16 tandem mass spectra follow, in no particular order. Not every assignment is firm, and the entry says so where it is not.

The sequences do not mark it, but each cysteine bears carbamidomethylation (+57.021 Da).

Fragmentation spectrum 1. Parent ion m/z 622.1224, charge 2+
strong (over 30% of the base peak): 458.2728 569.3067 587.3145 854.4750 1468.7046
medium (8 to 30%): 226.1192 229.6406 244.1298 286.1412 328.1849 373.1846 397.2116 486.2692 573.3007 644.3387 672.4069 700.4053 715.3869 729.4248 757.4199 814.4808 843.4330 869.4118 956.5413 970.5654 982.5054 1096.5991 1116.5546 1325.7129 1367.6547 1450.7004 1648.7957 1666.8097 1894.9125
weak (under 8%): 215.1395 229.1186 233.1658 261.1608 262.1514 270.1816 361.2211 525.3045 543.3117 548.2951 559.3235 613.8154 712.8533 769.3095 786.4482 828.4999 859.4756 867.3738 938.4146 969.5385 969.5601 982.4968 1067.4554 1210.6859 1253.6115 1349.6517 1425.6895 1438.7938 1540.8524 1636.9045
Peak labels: -
Putative IDs: none found

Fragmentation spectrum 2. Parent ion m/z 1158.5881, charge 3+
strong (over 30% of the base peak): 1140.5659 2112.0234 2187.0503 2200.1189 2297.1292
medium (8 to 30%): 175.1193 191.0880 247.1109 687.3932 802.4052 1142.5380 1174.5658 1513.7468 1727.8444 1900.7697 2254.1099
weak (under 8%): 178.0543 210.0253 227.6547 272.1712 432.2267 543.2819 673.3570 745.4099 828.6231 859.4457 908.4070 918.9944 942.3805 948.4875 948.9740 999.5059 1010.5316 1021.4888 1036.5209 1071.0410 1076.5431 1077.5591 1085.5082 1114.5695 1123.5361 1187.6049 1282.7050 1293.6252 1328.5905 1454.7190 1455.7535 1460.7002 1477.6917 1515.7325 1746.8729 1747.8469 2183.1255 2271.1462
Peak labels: -
Putative IDs: no reliable match

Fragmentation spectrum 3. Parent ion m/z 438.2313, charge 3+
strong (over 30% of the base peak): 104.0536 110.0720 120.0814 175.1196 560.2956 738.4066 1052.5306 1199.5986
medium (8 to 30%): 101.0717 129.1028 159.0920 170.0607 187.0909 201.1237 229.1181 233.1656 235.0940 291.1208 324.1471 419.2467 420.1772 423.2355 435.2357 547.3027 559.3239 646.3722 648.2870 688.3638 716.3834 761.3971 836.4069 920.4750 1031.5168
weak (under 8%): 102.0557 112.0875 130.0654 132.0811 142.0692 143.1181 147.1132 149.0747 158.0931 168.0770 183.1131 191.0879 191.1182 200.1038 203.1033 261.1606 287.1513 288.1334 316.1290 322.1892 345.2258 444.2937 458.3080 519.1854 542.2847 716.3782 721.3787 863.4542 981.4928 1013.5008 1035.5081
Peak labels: {"y1": 175.1196, "y3": 435.2357, "y5": 738.4066, "y7": 981.4928, "y8": 1052.5306, "y9": 1199.5986, "b2": 261.1606, "y1-NH3": 158.0931, "y5-NH3": 721.3787, "y6-NH3": 836.4069, "y8-NH3": 1035.5081, "a2": 233.1656, "int. AQ": 200.1038, "immonium Q": 101.0717, "immonium R-NH3": 112.0875, "immonium F": 120.0814}
Putative IDs: {"IFAQDFRPYR": 0.95}
Calculated monoisotopic mass: 1311.6724 Da; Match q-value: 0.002; Protein's organism: Streptomyces rimosus

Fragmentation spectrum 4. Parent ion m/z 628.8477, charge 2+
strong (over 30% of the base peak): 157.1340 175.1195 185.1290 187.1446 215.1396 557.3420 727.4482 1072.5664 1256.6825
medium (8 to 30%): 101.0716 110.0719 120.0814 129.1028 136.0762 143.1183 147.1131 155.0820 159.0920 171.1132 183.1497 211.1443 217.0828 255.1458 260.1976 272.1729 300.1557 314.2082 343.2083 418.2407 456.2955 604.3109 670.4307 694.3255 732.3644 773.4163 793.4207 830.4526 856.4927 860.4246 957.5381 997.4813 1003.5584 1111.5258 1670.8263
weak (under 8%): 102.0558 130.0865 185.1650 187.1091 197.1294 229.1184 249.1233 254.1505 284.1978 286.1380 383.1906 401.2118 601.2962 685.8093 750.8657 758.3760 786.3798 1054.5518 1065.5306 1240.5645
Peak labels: -
Putative IDs: no peptide assigned

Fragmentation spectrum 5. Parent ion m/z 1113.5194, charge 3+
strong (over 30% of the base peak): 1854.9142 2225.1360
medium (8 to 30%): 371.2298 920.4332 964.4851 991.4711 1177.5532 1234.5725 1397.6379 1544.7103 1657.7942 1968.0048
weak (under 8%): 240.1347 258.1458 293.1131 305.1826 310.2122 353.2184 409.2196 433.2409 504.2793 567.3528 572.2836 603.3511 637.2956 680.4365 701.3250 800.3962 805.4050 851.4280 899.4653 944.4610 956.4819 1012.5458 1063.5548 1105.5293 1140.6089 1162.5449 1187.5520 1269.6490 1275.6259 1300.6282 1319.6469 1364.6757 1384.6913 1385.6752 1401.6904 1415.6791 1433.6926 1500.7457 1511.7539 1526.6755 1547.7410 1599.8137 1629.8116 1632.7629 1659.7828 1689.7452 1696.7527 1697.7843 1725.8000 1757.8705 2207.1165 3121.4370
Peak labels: -
Putative IDs: no confident match

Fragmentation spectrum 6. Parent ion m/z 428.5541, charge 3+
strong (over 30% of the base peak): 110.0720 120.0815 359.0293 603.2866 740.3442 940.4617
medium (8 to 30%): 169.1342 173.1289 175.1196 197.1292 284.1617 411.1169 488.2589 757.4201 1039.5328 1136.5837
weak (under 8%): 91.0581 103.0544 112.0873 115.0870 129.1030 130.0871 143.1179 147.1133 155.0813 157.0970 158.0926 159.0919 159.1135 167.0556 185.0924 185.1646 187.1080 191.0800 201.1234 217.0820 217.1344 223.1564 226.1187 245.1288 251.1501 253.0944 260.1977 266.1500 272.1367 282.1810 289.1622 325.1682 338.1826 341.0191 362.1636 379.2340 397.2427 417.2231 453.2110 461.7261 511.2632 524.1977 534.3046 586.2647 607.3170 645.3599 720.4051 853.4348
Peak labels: -
Putative IDs: none found

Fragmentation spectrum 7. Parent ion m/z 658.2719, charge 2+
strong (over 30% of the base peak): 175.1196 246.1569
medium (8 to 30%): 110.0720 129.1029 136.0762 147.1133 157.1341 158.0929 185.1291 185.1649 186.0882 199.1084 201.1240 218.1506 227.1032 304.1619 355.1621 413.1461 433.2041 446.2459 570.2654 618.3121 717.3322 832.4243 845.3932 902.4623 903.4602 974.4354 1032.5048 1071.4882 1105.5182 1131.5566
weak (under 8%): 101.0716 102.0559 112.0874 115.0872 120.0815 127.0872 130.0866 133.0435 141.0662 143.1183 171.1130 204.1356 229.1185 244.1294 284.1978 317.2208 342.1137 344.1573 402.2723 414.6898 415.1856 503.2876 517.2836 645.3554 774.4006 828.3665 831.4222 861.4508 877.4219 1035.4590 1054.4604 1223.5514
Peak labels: {"y1": 175.1196, "y2": 304.1619, "y9": 1071.4882, "y1-NH3": 158.0929, "y9-NH3": 1054.4604, "immonium E": 102.0559, "immonium H": 110.0720, "immonium R-NH3": 112.0874}
Putative IDs: {"DEDDESALHER": 0.30}

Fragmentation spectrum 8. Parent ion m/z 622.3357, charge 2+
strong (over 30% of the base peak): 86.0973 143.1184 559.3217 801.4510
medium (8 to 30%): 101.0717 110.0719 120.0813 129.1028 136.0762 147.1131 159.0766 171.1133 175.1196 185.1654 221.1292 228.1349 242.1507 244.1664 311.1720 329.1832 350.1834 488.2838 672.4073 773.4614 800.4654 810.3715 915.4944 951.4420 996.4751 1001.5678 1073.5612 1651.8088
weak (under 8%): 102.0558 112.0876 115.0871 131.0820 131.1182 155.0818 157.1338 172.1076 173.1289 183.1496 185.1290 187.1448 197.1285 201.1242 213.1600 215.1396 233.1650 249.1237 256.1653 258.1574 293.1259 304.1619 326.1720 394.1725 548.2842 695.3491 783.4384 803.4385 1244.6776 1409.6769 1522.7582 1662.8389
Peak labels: -
Putative IDs: no reliable match

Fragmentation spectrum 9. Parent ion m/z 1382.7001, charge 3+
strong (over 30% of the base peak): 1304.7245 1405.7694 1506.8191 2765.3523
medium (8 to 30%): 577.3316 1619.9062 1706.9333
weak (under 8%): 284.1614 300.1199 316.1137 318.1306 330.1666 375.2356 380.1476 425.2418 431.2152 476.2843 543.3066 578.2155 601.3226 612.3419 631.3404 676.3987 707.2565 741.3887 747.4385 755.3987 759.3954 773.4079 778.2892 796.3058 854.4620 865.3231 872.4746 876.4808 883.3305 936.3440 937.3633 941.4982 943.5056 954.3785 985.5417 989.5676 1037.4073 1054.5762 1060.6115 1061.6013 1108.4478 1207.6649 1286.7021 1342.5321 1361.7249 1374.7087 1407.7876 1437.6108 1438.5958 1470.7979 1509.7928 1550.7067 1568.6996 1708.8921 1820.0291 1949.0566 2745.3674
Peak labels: {"y3": 375.2356, "y4": 476.2843, "y5": 577.3316, "y6": 676.3987, "y7": 747.4385, "y8": 876.4808, "y9": 989.5676, "y10": 1060.6115, "y11": 1207.6649, "y12": 1304.7245, "y13": 1405.7694, "y14": 1506.8191, "y15": 1619.9062, "y16": 1706.9333, "y17": 1820.0291, "y18": 1949.0566, "b3": 318.1306, "b7": 796.3058, "b8": 883.3305, "b9": 954.3785, "b13": 1342.5321, "b15": 1568.6996, "y12-H2O": 1286.7021, "b3-H2O": 300.1199, "b5-H2O": 578.2155, "b6-H2O": 707.2565, "b7-H2O": 778.2892, "b8-H2O": 865.3231, "b10-H2O": 1037.4073, "b11-H2O": 1108.4478, "b14-H2O": 1437.6108, "b15-H2O": 1550.7067, "int. DEA": 316.1137, "int. DTL": 330.1666, "int. TYD": 380.1476, "int. TSLE": 431.2152}
Putative IDs: {"SETYDEASATADTLLSAGITSLEISLTTPFALEAVTTLSR": 0.99}
Calculated monoisotopic mass: 4145.0791 Da; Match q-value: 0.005; Protein's organism: Streptomyces rimosus

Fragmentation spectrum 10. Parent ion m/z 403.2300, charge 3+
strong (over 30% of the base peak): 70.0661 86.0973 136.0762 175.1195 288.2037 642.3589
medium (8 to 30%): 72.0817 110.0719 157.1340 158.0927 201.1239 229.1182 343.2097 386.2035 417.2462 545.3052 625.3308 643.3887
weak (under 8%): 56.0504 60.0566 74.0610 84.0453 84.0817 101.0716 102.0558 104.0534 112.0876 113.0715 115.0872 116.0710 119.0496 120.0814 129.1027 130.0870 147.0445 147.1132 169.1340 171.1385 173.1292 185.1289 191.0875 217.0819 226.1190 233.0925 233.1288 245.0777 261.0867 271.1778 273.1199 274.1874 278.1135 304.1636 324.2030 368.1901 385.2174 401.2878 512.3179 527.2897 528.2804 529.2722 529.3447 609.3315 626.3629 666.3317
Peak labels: -
Putative IDs: unidentified

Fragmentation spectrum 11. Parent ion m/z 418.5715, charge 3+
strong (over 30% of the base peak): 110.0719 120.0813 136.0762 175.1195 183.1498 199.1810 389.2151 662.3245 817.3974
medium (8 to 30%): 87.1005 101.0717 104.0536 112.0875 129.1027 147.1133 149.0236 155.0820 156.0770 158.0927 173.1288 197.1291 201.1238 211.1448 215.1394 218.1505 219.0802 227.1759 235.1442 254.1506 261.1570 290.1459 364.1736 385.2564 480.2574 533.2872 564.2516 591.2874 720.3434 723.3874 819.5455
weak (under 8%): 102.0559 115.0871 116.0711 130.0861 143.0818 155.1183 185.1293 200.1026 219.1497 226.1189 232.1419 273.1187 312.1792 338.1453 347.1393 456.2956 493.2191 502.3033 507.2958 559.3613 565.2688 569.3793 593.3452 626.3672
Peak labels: -
Putative IDs: unassigned

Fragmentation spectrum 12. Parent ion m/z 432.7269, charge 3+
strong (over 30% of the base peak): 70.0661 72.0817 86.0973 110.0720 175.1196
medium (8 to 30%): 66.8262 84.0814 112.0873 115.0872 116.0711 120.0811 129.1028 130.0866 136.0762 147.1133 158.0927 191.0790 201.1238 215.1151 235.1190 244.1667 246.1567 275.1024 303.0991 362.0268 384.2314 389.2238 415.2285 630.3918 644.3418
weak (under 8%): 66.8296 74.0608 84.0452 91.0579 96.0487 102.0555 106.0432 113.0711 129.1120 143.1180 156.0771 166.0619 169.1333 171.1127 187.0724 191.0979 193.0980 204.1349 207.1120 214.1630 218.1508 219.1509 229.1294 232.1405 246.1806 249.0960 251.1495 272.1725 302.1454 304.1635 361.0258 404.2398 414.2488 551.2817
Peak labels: -
Putative IDs: unknown

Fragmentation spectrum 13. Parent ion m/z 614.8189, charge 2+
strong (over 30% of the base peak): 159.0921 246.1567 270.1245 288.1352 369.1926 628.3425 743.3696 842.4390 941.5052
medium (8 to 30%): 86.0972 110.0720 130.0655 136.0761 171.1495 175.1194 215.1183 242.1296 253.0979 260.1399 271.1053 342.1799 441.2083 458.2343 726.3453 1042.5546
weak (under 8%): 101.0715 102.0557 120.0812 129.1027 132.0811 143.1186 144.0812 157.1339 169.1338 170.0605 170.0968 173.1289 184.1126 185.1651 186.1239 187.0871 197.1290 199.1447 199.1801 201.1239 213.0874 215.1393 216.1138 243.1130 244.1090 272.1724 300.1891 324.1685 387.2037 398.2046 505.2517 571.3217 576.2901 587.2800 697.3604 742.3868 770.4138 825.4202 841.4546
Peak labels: -
Putative IDs: no peptide assigned

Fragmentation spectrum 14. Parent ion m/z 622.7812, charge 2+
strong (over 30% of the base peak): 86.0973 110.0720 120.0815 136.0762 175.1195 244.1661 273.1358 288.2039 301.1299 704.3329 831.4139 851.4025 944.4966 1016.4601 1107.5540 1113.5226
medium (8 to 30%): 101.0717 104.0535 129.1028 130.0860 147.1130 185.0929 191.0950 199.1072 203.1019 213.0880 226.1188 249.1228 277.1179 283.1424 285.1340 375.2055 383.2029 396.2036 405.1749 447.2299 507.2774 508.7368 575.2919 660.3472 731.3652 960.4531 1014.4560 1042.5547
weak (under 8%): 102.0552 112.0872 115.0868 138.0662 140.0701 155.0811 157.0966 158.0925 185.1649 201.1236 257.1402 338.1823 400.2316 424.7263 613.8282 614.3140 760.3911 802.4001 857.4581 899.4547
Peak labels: {"y1": 175.1195, "y4": 447.2299, "y5": 575.2919, "y6": 704.3329, "y7": 851.4025, "y8": 1014.4560, "y1-NH3": 158.0925, "b2-H2O": 213.0880, "a1": 102.0552, "a2": 203.1019, "int. FEQ": 405.1749, "immonium Q": 101.0717, "immonium R-NH3": 112.0872, "immonium F": 120.0815, "immonium Y": 136.0762}
Putative IDs: {"ETYFEQNGTR": 0.98}
Calculated monoisotopic mass: 1243.5469 Da; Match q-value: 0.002; Protein's organism: Streptomyces rimosus

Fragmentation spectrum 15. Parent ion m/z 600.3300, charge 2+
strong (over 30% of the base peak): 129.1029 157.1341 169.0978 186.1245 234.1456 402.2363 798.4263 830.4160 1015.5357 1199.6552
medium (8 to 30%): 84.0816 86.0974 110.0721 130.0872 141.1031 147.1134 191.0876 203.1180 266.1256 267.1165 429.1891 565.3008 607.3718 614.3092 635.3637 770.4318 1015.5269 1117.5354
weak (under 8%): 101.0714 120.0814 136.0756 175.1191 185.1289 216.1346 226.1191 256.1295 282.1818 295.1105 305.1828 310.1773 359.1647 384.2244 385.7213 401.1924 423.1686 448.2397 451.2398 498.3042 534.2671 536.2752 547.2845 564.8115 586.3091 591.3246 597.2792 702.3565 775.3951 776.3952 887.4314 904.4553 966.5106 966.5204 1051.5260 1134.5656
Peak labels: -
Putative IDs: none found

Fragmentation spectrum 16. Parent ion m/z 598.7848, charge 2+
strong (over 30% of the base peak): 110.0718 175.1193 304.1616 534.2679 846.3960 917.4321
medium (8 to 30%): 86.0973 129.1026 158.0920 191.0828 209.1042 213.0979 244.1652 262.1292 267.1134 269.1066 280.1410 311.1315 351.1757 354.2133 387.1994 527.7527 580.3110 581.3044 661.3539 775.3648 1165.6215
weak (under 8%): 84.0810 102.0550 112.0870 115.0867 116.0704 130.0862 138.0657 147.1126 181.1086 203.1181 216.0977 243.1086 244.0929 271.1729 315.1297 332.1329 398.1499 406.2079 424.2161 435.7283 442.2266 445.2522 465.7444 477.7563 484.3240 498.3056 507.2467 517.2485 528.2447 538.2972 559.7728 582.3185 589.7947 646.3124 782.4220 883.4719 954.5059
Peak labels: -
Putative IDs: not identified

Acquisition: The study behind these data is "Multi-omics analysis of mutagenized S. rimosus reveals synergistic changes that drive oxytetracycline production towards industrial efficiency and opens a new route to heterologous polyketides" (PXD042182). In terms of species, the sample is from Streptomyces rimosus subsp. rimosus. The proteins underwent trypsin digestion. The mass spectrometer was Q Exactive HF. Charge deconvolution was applied to those fragments whose charge was readable.